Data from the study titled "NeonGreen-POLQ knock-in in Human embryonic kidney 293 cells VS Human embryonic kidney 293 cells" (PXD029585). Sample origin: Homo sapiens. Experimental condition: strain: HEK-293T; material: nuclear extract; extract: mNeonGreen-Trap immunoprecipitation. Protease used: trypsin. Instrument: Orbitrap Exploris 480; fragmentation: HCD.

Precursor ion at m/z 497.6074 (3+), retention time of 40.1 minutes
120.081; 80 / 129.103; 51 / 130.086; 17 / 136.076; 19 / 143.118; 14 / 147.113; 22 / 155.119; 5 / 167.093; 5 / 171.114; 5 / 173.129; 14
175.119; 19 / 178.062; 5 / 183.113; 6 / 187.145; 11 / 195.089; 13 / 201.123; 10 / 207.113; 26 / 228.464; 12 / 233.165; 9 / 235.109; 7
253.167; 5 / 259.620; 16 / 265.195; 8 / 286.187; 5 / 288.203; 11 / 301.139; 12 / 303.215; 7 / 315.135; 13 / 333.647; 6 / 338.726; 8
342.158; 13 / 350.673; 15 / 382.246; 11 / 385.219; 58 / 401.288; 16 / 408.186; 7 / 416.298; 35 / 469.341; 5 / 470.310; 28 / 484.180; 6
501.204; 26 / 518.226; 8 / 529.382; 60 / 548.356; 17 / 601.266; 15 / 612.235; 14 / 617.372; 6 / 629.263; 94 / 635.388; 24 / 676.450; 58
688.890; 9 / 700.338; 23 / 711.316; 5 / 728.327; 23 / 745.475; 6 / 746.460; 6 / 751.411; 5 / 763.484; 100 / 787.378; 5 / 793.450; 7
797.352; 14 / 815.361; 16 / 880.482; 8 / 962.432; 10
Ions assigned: 147.113 [y1]; 303.215 [y2]; 416.298 [y3]; 529.382 [y4]; 265.195 [y4^2]; 676.450 [y5]; 338.726 [y5^2]; 763.484 [y6]; 382.246 [y6^2]; 688.890 [y11^2]; 501.204 [b4]; 629.263 [b5]; 315.135 [b5^2]; 728.327 [b6]; 815.361 [b7]; 408.186 [b7^2]; 962.432 [b8]; 129.103 [y1-H2O]; 130.086 [y1-NH3]; 286.187 [y2-NH3]; 745.475 [y6-H2O]; 746.460 [y6-NH3]; 484.180 [b4-NH3]; 612.235 [b5-NH3]; 797.352 [b7-H2O]; 601.266 [a5]; 700.338 [a6]; 207.113 [int(SF-CO)]; 235.109 [int(SF)]; 120.081 [imm. F]
Peptide call: NDRDQVSFLIRK (99%)
Mods: none | Chemical formula: C64H107N21O20 | Calculated monoisotopic mass: 1489.8001 Da | Mass error: +0.2 ppm | Bond coverage: 9 of 11 | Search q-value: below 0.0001 | Source protein: ATP-dependent DNA helicase Q5 (RECQL5, O94762)